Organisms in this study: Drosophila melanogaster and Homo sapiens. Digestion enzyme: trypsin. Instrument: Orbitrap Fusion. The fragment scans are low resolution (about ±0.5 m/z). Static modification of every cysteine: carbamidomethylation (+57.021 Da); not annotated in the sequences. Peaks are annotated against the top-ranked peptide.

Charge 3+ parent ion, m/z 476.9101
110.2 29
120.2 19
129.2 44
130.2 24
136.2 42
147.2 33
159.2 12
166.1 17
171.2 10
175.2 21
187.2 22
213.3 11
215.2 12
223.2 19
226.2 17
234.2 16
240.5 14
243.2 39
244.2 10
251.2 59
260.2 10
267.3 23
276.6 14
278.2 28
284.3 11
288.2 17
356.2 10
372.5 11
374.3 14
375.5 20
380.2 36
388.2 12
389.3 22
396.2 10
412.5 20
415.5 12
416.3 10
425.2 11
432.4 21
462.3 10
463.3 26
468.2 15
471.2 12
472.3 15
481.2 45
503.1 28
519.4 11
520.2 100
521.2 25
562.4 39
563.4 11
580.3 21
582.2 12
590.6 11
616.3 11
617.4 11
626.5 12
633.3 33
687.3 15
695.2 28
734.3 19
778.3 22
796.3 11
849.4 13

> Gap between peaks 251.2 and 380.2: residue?
Gap: 129.0 | Match: glutamate (E) | Residue mass: 129.0

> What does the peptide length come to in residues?
The peptide is 12 residues long.

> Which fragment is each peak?
* 147.2 = y1 +K
* 278.2 = y2 +M
* 520.2 = y4 +NQ
* 633.3 = y5 +I
* 734.3 = y6 +T
* 849.4 = y7 +D
* 425.2 = y7++
* 251.2 = b2 +IH
* 380.2 = b3 +E
* 481.2 = b4 +T
* 580.3 = b5 +V
* 695.2 = b6 +D
* 388.2 = y3-H2O
* 463.3 = b4-H2O
* 562.4 = b5-H2O
* 471.2 = p-H2O+++
* 521.2 = y4 iso1
* 563.4 = b5-H2O iso1

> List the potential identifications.
IHETVDTINQMK
Probability: 0.99

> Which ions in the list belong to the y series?
y1, y2, y4, y5, y6 and y7.